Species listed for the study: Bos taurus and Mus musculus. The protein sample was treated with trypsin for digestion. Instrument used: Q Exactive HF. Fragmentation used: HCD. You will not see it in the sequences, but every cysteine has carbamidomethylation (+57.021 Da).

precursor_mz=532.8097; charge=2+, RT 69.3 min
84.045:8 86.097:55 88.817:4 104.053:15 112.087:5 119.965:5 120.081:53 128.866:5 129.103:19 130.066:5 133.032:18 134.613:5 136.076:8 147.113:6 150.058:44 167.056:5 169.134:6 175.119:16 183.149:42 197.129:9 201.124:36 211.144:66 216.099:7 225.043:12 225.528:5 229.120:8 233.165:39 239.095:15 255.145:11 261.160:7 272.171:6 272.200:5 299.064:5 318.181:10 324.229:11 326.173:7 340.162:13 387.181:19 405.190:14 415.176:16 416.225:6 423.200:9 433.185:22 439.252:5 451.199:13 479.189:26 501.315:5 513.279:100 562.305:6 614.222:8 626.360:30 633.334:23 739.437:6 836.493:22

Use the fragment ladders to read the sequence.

Precursor at m/z 532.8097 and 2+, hence neutral mass 1063.605 Da.

In the y series, reading runs from the C-terminus and begins at water plus a proton (19.018):
y1 175.119: +156.101 = R
y2 272.171: +97.052 = P
y4 416.225: +144.054 = possibly G + S
y5 513.279: +97.054 = P
y6 626.360: +113.081 = L/I
y7 739.437: +113.077 = L/I
y8 836.493: +97.056 = P
How far from the last y ion to MH+? 228.12 = possibly D + L/I, or E + V

b ions in order from the N-terminus, measured from a proton (1.007):
b2 229.120: +228.113 = possibly D + L/I, or E + V, or M + P
b3 326.173: +97.053 = P
b4 439.252: +113.079 = L/I

These steps get as far as [228.113 Da]PLLP[144.054 Da]PR, leaving the gaps open. Read L as L or I.

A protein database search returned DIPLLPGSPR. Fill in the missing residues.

The gap of 228.113 is DI, calculated 228.111.
The gap of 144.054 is GS, calculated 144.053.
Total: 1063.603 Da calculated, 1063.605 Da from the precursor.

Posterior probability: 99%
Marked peaks: 175.119: y1 +R | 272.171: y2 +P | 416.225: y4 +GS | 513.279: y5 +P | 626.360: y6 +L | 739.437: y7 +L | 836.493: y8 +P | 229.120: b2 +DI | 326.173: b3 +P | 439.252: b4 +L | 255.145: y2-NH3 | 201.124: a2 | 324.229: internal IPL | 86.097: immonium L/I | 112.087: immonium R-NH3